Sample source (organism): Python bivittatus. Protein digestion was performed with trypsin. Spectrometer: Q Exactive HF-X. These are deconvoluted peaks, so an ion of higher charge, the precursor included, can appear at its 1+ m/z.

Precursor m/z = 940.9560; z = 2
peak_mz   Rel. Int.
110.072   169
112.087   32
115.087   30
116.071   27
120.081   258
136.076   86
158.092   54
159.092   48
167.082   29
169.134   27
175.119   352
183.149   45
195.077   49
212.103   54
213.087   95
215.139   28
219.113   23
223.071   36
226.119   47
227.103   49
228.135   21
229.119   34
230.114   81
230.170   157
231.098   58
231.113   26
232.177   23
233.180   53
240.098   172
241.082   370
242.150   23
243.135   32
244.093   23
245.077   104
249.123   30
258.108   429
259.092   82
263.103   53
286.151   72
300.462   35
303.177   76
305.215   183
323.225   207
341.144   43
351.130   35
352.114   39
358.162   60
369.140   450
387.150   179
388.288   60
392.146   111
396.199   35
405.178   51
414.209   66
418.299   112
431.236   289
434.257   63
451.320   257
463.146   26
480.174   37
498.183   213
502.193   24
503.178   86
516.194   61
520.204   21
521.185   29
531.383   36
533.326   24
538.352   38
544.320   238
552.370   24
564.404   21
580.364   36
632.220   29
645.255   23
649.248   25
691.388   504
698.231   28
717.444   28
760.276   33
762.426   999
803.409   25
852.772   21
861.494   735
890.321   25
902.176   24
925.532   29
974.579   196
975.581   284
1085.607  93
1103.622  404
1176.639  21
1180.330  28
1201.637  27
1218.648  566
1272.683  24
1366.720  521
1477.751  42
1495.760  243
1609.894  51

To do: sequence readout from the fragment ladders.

Given a precursor m/z of 940.9560 and a charge of 2+, the neutral mass equals 1879.897 Da.

From a start of water plus a proton (19.018), the y ions read from the C-terminal end:
y1 175.119: +156.101 = R
y2 303.177: +128.058 = Q
y3 431.236: +128.059 = Q
y4 544.320: +113.084 = L/I
y5 691.388: +147.068 = F
y6 762.426: +71.038 = A
y7 861.494: +99.068 = V
y8 974.579: +113.085 = L/I
y9 1103.622: +129.043 = E
y10 1218.648: +115.026 = D
Spacing between the final y ion and MH+: 662.26 = a stretch of undetermined residues

b ladder (N-terminus first), start = proton (1.007):
b2 259.092: +258.085 = a gap consistent with E + E
b3 387.150: +128.058 = Q
b4 516.194: +129.044 = E

Joining the ladders at b 516.194 and y 1218.648: 147.07 = F

These steps get as far as <258.085>QEFDELVAFLQQR, leaving the gaps open. Mass does not tell L from I, so L stands for either.

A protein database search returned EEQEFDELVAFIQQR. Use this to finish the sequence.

258.085: EE, 258.085 by calculation
Calculated mass 1879.895 Da; observed 1879.897 Da.

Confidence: very strong, 99%
What each peak is: 762.43 -> y6, 861.49 -> y7, 1218.65 -> y10, 691.39 -> y5, 369.14 -> b3-H2O, 258.11 -> int(EQ), 1103.62 -> y9, 241.08 -> b2-H2O, 175.12 -> y1, 431.24 -> y3, 120.08 -> imm. F, 544.32 -> y4, 498.18 -> b4-H2O, 974.58 -> y8, 387.15 -> b3, 240.10 -> int(EQ-H2O), 392.15 -> int(EFD), 245.08 -> int(DE), 1085.61 -> y9-H2O, 259.09 -> b2, 230.11 -> int(EQ-CO), 303.18 -> y2, 286.15 -> y2-NH3, 414.21 -> y3-NH3, 516.19 -> b4, 358.16 -> int(DEL), 231.10 -> a2, 158.09 -> y1-NH3, 263.10 -> int(FD), 405.18 -> int(QEF), 760.28 -> b6-H2O, 112.09 -> imm. R-NH3, 243.14 -> int(EL), 521.19 -> int(EFDE), 215.14 -> int(EL-CO), 219.11 -> int(AF), 242.15 -> int(IQ), 645.26 -> b5-H2O, 520.20 -> int(QEFD)